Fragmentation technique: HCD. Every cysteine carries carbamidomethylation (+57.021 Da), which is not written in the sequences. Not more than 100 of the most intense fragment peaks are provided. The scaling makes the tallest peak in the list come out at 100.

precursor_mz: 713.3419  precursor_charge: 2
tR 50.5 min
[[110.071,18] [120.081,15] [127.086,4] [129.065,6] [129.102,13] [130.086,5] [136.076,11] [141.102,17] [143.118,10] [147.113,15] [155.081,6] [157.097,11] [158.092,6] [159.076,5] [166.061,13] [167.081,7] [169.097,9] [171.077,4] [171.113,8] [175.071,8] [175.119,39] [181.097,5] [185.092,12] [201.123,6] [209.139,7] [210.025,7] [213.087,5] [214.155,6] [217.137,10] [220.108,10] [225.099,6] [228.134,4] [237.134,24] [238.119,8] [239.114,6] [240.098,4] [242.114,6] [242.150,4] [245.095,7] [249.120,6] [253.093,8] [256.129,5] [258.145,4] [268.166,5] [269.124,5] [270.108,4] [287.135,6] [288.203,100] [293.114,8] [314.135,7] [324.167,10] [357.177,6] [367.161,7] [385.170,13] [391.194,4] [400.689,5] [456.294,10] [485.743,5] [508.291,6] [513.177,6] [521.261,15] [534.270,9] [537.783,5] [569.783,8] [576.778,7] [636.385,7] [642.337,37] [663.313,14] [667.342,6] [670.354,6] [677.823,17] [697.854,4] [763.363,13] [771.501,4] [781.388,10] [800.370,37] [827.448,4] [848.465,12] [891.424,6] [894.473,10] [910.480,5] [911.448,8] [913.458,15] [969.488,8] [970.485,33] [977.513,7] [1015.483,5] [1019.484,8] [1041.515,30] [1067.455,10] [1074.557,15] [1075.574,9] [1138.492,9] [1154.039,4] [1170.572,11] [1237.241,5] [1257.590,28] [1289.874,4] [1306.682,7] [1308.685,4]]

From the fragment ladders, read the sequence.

The precursor, m/z 713.3419 with charge state 2+, has neutral mass 1424.669 Da.

The y series is read from the C-terminus and starts from water plus a proton (19.018):
y1 175.119: +156.101 = R
y2 288.203: +113.084 = L/I
y4 534.270: +246.067 = a gap that fits D + M (order open)
y5 663.313: +129.043 = E
y6 800.370: +137.057 = H
y7 913.458: +113.088 = L/I
y8 970.485: +57.027 = G
y9 1041.515: +71.030 = A
y11 1257.590: +216.075 = a gap that fits D + T, or E + S (order open)
From the end of the y ladder to the whole peptide (MH+): 168.09 = a gap that fits A + P (order open)

With a proton (1.007) as the starting point, the b ladder from the N-terminus reads:
b2 169.097: +168.090 = a gap that fits A + P (order open)
b3 256.129: +87.032 = S
b4 385.170: +129.041 = E
b 1138.492: +753.322 = a gap of unknown composition
Step from the last b ion to MH+ less water: 269.17 = a gap that fits L/I + R (order open)

Partial sequence: [gap 168.090]SEAGLHE[gap 246.067]LR. Mass does not tell L from I, so L stands for either.

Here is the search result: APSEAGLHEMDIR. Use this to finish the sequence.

AP weighs 168.090, for the gap of 168.090.
MD weighs 246.067, for the gap of 246.067.
Calculated mass 1424.672 Da; observed 1424.669 Da.

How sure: near certain, 99%
Explained peaks:
110.071	imm. H
129.065	int(AG)
141.102	a2
143.118	int(GL-CO)
157.097	int(PS-CO)
158.092	y1-NH3
167.081	int(PS-H2O)
169.097	b2
171.113	int(GL)
175.119	y1
185.092	int(PS)
228.134	a3
238.119	b3-H2O
242.150	int(AGL)
256.129	b3
288.203	y2
314.135	int(PSE)
357.177	a4
367.161	b4-H2O
385.170	b4
400.689	y6²⁺
485.743	y8²⁺
513.177	int(HEMD)
521.261	y9²⁺
534.270	y4
576.778	y10-H2O²⁺
663.313	y5
677.823	y12²⁺
800.370	y6
913.458	y7
970.485	y8
1041.515	y9
1138.492	b11
1257.590	y11